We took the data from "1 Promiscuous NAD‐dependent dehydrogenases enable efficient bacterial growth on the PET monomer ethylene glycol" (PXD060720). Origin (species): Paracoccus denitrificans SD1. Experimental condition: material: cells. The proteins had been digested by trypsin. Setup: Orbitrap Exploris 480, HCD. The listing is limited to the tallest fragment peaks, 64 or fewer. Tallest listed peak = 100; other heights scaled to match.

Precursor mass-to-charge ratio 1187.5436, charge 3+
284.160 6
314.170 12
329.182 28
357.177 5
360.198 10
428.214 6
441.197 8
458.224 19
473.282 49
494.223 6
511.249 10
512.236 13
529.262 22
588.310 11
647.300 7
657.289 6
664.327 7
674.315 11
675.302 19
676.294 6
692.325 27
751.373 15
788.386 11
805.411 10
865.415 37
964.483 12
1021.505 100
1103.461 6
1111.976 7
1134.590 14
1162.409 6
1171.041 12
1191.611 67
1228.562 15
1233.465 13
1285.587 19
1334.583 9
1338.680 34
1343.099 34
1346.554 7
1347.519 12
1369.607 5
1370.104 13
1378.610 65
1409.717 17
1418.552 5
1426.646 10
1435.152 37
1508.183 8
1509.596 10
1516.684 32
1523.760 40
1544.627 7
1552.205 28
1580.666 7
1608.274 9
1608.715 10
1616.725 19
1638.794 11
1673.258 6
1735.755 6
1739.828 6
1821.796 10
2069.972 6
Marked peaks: 360.20 -> y4, 473.28 -> y5, 588.31 -> y6, 751.37 -> y7, 865.42 -> y8, 964.48 -> y9, 1021.51 -> y10, 1134.59 -> y11, 1191.61 -> y12, 1338.68 -> y13, 1409.72 -> y14, 1523.76 -> y15, 1638.79 -> y16, 1739.83 -> y17, 1171.04 -> y22++, 1228.56 -> y23++, 1285.59 -> y24++, 1343.10 -> y25++, 1378.61 -> y26++, 1435.15 -> y27++, 1516.68 -> y28++, 1552.21 -> y29++, 1616.73 -> y30++, 1673.26 -> y31++, 329.18 -> b3, 458.22 -> b4, 529.26 -> b5, 692.33 -> b6, 805.41 -> b7, 1821.80 -> b16, 1111.98 -> b20++, 1334.58 -> y25-NH3++, 1369.61 -> y26-H2O++, 1370.10 -> y26-NH3++, 1426.65 -> y27-NH3++, 1508.18 -> y28-NH3++, 441.20 -> b4-NH3, 512.24 -> b5-NH3, 674.32 -> b6-H2O, 675.30 -> b6-NH3, 788.39 -> b7-NH3, 1103.46 -> b20-NH3++, 664.33 -> a6, 314.17 -> int LEA, 357.18 -> int NLE, 428.21 -> int NLEA
Ranked matches:
  TNLEAYIAN(deam)NDRDSNETDNAFGIGVNYDLGGAR (confidence 80%)
  TNLEAYIANN(deam)DRDSNETDNAFGIGVNYDLGGAR (confidence 15%)
The peaks do not settle the modification site.
Protein match: Outer membrane porin (Pden_2763, A1B5Q3)
Position in protein: 318-350
Species: Paracoccus denitrificans